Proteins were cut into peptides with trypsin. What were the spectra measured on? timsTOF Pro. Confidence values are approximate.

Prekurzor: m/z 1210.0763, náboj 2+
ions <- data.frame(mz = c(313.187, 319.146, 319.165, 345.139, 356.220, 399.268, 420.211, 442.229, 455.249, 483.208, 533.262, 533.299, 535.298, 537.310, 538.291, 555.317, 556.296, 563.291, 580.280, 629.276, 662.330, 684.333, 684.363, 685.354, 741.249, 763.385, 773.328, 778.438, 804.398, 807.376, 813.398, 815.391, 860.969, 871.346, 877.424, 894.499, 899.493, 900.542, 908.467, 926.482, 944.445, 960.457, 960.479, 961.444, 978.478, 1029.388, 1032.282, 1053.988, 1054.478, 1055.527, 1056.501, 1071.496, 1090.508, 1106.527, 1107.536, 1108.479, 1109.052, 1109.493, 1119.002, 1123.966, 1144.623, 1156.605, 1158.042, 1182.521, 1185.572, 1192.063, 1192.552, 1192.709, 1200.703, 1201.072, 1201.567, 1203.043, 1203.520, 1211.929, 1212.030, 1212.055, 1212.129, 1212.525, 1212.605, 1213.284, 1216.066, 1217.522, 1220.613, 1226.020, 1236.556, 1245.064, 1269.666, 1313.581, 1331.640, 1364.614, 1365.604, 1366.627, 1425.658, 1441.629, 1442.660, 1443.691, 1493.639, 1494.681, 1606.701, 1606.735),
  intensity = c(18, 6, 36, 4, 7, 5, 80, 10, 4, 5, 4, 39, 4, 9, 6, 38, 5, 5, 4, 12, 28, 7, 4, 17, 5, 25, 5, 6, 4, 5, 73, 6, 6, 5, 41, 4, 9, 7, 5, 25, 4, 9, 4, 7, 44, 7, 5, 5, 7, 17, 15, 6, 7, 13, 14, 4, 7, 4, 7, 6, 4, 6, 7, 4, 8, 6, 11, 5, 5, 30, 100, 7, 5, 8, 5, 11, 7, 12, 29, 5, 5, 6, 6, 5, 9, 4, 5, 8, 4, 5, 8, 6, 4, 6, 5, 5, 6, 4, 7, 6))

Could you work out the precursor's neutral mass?
First m/z − 1.00728, then × 2: 2418.138 Da.

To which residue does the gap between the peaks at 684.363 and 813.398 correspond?
The difference is 129.035, which corresponds to glutamate (E), residue mass 129.043.

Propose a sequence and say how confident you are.
IAQLEEELEEEQTNTELTGDK
Assignment confidence: 99%

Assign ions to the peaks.
313.187 = b3; 319.165 = y3; 345.139 = internal NTE; 420.211 = y4; 442.229 = internal AQLE; 533.299 = y5; 537.310 = b5-18; 538.291 = b5-17; 555.317 = b5; 662.330 = y6; 684.363 = b6; 763.385 = y7; 813.398 = b7; 877.424 = y8; 908.467 = b8-18; 926.482 = b8; 960.457 = y9-18; 961.444 = y9-17; 978.478 = y9; 1053.988 = y18^2+; 1055.527 = b9; 1106.527 = y10; 1107.536 = y10 M+1; 1109.493 = y19-17^2+; 1201.072 = precursor-18^2+; 1201.567 = precursor-17^2+; 1364.614 = y12; 1493.639 = y13; 1606.735 = y14

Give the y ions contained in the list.
y3, y4, y5, y6, y7, y8, y9, y10, y12, y13, y14 and y18.